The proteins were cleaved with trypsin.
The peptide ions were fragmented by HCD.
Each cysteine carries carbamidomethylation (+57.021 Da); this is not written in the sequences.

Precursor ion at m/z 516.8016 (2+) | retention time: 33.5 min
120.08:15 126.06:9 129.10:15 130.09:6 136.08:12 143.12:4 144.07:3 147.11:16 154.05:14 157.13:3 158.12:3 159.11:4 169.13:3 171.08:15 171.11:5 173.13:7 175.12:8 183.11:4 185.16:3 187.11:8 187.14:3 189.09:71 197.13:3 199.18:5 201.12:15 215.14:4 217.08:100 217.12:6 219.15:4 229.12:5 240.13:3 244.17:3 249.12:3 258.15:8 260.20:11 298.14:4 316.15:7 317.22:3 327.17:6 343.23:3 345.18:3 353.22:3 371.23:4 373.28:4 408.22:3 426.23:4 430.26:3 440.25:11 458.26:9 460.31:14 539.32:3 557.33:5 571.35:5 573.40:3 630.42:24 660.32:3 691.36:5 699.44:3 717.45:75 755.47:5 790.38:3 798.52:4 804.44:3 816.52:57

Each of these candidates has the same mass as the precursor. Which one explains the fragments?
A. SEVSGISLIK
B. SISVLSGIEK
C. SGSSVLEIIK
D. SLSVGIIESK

Choose A, SEVSGISLIK. b and y ions matched: 11 for A, 2 for B, 4 for C and 3 for D.

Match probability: 99%
Peaks accounted for:
  129.10 y1-H2O
  130.09 y1-NH3
  143.12 int GI-CO
  147.11 y1
  159.11 int VS-CO
  171.11 int GI
  173.13 int IS-CO
  183.11 int IS-H2O
  187.11 int VS
  189.09 a2
  201.12 int IS
  217.08 b2
  229.12 int EV
  240.13 int SGI-H2O
  258.15 int SGI
  260.20 y2
  298.14 b3-H2O
  316.15 b3
  345.18 int SGIS
  371.23 int GISL
  373.28 y3
  460.31 y4
  573.40 y5
  630.42 y6
  660.32 b7
  699.44 y7-H2O
  717.45 y7
  798.52 y8-H2O
  816.52 y8